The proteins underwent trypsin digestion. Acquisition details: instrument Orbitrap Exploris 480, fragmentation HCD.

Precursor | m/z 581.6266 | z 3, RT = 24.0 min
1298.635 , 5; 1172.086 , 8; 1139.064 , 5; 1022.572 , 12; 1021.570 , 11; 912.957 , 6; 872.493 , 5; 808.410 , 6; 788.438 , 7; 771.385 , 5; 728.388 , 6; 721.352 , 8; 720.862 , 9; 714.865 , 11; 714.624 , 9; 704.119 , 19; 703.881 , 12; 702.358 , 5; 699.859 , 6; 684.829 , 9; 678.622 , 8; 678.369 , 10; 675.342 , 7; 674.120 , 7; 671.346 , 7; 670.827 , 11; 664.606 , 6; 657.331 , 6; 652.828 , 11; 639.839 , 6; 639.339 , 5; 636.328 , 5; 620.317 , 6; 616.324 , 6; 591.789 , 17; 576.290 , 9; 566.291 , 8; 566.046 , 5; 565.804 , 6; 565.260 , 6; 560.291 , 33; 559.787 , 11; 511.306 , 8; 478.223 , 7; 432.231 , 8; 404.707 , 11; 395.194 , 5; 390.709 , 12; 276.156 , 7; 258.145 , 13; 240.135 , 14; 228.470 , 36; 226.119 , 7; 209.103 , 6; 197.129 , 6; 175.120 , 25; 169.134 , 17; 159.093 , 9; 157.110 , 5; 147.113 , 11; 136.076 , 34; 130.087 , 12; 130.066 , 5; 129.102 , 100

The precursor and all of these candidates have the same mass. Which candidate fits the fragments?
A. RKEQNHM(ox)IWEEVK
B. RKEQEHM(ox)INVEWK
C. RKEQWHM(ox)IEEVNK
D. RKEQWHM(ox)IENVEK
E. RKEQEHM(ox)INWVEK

E fits best.

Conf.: 99%
Peak labels:
mz,ion
147.11,y1
276.16,y2
675.34,y5
788.44,y6
671.35,b5
808.41,b6
404.71,b6^2
478.22,b7^2
591.79,b9^2
684.83,b10^2
129.10,y1-18
130.09,y1-17
258.15,y2-18
130.07,y2-17^2
657.33,y5-18
560.29,parent-64^3
159.09,imm W